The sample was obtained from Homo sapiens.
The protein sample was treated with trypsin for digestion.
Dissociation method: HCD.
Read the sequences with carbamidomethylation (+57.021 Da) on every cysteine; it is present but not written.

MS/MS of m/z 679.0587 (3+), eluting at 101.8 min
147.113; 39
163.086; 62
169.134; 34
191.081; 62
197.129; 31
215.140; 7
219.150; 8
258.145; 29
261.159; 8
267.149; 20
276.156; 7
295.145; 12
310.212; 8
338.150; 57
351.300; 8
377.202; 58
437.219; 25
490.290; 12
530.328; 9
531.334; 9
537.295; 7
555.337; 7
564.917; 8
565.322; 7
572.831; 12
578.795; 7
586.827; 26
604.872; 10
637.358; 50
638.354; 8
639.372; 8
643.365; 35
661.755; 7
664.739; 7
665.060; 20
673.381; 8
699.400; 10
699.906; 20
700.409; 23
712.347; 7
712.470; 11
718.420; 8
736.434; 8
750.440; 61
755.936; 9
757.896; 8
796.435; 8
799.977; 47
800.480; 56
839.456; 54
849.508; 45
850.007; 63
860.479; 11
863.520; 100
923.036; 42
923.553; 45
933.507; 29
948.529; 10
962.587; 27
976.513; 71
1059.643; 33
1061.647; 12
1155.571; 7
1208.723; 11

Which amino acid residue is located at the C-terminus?
K (lysine).

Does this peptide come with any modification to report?
Yes, it is modified: carbamylation on the N-terminus.

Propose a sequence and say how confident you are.
(+43.01)-FFVVFRHPVLIFITEK
Estimated confidence: confident
Next best: n/a

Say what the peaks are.
  863.520 y7
  976.513 b7
  850.007 y14^2+ isotope
  163.086 a1
  191.081 b1
  750.440 y6
  377.202 y3
  338.150 b2
  800.480 y13^2+ isotope
  839.456 b6
  637.358 y5
  799.977 y13^2+
  849.508 y14^2+
  923.036 y15^2+
  147.113 y1
  643.365 b10^2+
  169.134 internal PV-28
  1059.643 y9
  197.129 internal PV
  258.145 y2-18
  962.587 y8
  586.827 b9^2+
  437.219 b3
  700.409 b11^2+ isotope
  699.906 b11^2+
  490.290 y4
  530.328 y9^2+
  261.159 internal IF
  310.212 internal PVL
  673.381 precursor-17^3+
  276.156 y2
  215.140 internal IT
  537.295 b8^2+

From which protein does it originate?
Nucleolar protein 11 (NOL11, Q9H8H0), residues 158 to 173.

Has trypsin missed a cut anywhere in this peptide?
Number missed: 1, directly after R6.